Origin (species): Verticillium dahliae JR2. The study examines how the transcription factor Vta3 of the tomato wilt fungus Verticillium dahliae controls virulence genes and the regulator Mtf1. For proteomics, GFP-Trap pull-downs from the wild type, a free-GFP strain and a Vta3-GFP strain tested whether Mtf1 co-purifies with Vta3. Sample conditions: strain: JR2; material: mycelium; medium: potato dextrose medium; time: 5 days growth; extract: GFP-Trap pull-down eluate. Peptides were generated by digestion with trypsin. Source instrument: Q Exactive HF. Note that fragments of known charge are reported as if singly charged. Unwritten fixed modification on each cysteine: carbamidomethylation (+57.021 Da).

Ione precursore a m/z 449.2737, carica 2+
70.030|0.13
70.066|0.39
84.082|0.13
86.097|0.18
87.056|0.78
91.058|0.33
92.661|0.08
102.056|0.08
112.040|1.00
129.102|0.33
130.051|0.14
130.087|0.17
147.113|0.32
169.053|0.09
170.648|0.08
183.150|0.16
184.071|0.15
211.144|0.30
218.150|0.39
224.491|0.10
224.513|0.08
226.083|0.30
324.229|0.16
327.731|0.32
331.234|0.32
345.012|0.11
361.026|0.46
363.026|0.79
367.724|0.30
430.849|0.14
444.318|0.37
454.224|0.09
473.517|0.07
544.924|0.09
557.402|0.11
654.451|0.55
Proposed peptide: (ac)-SNPLLLAK
Confidence: 0.99
Other contenders: -
Modifications: acetylation on the N-terminus | Theoretical neutral mass: 896.5331 Da | Share of listed intensity explained: 54%
Labelled peaks: 70.066 imm. P, 84.082 imm. K-NH3, 86.097 imm. L/I, 87.056 imm. N, 102.056 a1+, 129.102 y1-H2O+, 130.051 b1+, 130.087 y1-NH3+, 147.113 y1+, 218.150 y2+, 226.083 b2-H2O+, 324.229 internal-PLL, 327.731 y6++, 331.234 y3+, 444.318 y4+, 454.224 b4+, 557.402 y5+, 654.451 y6+